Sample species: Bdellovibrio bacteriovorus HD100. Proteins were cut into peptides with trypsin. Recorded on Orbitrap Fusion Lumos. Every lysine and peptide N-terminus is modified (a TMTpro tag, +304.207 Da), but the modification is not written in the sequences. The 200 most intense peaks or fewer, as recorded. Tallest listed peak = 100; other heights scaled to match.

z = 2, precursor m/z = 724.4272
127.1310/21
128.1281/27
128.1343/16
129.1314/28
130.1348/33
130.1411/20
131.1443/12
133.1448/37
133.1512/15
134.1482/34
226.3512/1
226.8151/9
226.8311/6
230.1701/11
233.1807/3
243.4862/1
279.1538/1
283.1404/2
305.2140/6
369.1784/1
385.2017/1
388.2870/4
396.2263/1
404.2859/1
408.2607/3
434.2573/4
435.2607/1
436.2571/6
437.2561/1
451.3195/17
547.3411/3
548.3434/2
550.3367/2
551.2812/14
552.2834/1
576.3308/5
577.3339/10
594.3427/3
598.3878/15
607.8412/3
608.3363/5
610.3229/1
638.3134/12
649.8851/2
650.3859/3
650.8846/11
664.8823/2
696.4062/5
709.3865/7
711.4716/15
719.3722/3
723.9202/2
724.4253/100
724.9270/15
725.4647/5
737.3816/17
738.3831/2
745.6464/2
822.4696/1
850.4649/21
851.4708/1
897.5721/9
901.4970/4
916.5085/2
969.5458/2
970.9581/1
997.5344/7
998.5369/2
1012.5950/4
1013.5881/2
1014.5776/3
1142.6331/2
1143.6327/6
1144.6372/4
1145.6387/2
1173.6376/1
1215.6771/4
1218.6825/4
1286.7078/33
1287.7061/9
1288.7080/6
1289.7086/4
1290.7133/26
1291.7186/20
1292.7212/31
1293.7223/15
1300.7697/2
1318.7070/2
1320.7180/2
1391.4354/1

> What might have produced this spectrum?
MDSVLFK, probability 99%

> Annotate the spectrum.
127.1310 tag reporter, 128.1281 tag reporter, 128.1343 tag reporter, 129.1314 tag reporter, 130.1348 tag reporter, 130.1411 tag reporter, 131.1443 tag reporter, 133.1448 tag reporter, 133.1512 tag reporter, 134.1482 tag reporter, 305.2140 cleaved tag, 408.2607 a1, 436.2571 b1, 437.2561 b1 iso1, 451.3195 y1, 551.2812 b2, 552.2834 b2 iso1, 598.3878 y2, 610.3229 a3, 638.3134 b3, 709.3865 a4, 711.4716 y3, 719.3722 b4-H2O, 724.4253 parent++, 724.9270 parent++ iso1, 737.3816 b4, 738.3831 b4 iso1, 822.4696 a5, 850.4649 b5, 851.4708 b5 iso1, 897.5721 y5, 997.5344 b6, 998.5369 b6 iso1, 1012.5950 y6

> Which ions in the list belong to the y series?
y1, y2, y3, y5 and y6.